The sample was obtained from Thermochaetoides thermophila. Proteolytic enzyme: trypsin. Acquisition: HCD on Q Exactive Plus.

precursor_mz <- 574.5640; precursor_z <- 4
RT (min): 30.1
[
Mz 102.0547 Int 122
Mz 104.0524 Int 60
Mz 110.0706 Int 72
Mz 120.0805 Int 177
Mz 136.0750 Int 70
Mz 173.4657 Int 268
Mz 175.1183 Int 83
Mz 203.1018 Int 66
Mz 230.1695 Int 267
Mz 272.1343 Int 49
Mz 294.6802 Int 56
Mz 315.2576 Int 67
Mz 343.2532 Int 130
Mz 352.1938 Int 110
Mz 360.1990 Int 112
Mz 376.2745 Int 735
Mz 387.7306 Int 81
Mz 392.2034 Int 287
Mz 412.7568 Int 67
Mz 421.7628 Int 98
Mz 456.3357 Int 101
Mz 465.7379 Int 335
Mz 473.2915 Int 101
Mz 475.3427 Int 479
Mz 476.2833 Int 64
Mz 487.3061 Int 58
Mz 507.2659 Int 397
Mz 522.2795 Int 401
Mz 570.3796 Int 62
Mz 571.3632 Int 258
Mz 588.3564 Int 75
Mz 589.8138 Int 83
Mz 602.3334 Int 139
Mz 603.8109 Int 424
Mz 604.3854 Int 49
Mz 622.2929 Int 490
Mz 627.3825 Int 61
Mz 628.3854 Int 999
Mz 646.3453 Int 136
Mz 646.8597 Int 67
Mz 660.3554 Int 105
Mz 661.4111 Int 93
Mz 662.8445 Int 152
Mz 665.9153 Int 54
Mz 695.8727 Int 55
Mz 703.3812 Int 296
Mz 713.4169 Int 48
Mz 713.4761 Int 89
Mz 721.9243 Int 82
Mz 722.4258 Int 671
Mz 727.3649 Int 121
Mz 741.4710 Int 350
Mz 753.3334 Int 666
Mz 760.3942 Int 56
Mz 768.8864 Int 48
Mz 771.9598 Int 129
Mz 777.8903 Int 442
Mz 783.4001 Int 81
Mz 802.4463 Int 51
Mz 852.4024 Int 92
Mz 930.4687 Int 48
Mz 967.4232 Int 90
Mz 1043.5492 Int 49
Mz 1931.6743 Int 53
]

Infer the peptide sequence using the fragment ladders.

Precursor: m/z 574.5640; charge: 4+; neutral mass: 2294.227 Da.

y fragments, read from the C-terminus, starting with one water and one proton (19.018):
y1 175.1183: +156.1005 = R
y3 360.1990: +185.0807 = maybe A + N, or G + Q; order not shown
y4 507.2659: +147.0669 = F
y5 622.2929: +115.0270 = D
y6 753.3334: +131.0405 = M
y7 852.4024: +99.0690 = V
y8 967.4232: +115.0208 = D
Step from the last y ion to MH+: 1327.81 = an unassigned stretch

The b ions, taken from the N-terminus, build up from a proton (1.007):
b1 343.2532: +342.2459 = L/I with the terminal +229.16
b2 456.3357: +113.0825 = L/I
b3 571.3632: +115.0275 = D
b4 628.3854: +57.0222 = G
b5 741.4710: +113.0856 = L/I

The complement of y 967.4232 lies 587.35 from b 741.4710: an unassigned stretch

Combined: (tmt)-LLDGL[gap 587.35]DVMDF[gap 185.0807]R. These steps give only the mass of each gap. L is written for L/I.

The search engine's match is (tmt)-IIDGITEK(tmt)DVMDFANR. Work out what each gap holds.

587.35: TEK(tmt), 587.348 by calculation
185.0807: AN, 185.080 by calculation
Peptide mass: 2294.235 Da (calculated).

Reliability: high
Fragment annotation: 175.1183 [y1], 360.1990 [y3], 507.2659 [y4], 622.2929 [y5], 753.3334 [y6], 852.4024 [y7], 967.4232 [y8], 662.8445 [y9^2], 727.3649 [y10^2], 777.8903 [y11^2], 343.2532 [b1], 456.3357 [b2], 571.3632 [b3], 628.3854 [b4], 741.4710 [b5], 722.4258 [b9^2], 771.9598 [b10^2], 272.1343 [y2-NH3], 768.8864 [y11-H2O^2], 713.4169 [b9-H2O^2], 315.2576 [a1], 713.4761 [a5], 473.2915 [int. K(tmt)D], 487.3061 [int. EK(tmt)], 588.3564 [int. TEK(tmt)], 602.3334 [int. EK(tmt)D], 703.3812 [int. TEK(tmt)D], 102.0547 [imm(E)], 104.0524 [imm(M)], 120.0805 [imm(F)], 230.1695 [cleaved tag]